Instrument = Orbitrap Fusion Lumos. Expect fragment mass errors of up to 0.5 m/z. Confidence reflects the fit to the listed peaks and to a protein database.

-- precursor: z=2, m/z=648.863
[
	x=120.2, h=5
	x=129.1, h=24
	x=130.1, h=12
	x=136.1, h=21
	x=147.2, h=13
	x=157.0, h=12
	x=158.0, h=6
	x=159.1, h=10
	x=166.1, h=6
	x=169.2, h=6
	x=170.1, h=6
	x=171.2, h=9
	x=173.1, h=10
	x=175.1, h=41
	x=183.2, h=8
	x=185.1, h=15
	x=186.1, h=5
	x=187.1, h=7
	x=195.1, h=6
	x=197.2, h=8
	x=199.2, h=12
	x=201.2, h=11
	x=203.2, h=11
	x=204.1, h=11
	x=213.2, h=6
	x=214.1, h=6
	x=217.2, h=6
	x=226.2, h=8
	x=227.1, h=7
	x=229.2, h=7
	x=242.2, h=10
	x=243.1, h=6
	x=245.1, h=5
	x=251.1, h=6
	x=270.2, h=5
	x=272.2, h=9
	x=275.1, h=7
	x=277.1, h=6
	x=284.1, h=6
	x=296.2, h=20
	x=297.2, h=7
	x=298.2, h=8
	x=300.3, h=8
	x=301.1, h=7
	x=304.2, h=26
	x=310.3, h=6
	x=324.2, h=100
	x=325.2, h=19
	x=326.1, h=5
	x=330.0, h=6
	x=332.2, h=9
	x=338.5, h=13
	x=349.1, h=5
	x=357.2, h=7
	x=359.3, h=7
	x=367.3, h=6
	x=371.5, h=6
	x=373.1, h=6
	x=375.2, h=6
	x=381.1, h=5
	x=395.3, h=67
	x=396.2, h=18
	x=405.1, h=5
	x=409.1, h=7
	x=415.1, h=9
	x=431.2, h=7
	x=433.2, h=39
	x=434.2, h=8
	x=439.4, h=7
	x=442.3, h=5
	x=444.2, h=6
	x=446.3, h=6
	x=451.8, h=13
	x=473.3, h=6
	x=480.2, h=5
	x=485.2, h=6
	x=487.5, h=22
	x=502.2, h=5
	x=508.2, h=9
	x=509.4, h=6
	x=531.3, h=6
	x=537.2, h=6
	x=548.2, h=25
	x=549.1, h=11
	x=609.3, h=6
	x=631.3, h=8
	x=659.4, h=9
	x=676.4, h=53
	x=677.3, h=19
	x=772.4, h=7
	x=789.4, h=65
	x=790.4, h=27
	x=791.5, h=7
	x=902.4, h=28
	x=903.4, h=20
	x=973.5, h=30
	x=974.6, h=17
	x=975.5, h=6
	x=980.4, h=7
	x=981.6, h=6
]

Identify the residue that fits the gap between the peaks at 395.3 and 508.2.
A gap of 112.9 fits leucine or isoleucine (L/I), residue mass 113.1.

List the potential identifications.
#1 [Ammonia-loss]-QLVALLKDEER | almost certain, 99%

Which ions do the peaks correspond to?
ion	m/z
y(1)-H2O	157.0
y(1)	175.1
a(2)	197.2
a(3)	296.2
y(2)	304.2
b(3)	324.2
a(4)	367.3
b(4)	395.3
b(4) 13C	396.2
y(3)	433.2
y(3) 13C	434.2
y(7)(2+)	451.8
y(8)(2+)	487.5
b(5)	508.2
y(4)-NH3	531.3
y(4)	548.2
y(4) 13C	549.1
y(5)-NH3	659.4
y(5)	676.4
y(5) 13C	677.3
y(6)-NH3	772.4
y(6)	789.4
y(6) 13C	790.4
y(7)	902.4
y(7) 13C	903.4
y(8)	973.5
y(8) 13C	974.6

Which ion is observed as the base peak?
m/z: 324.2 | Ion: b(3) | Description: the first 3 residues (QLV), charge 1+

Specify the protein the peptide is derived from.
Epsin-2 (Epn2, Q8CHU3), residues 129 to 139.

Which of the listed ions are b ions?
b3, b4 and b5.

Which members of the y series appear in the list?
y1, y2, y3, y4, y5, y6, y7 and y8.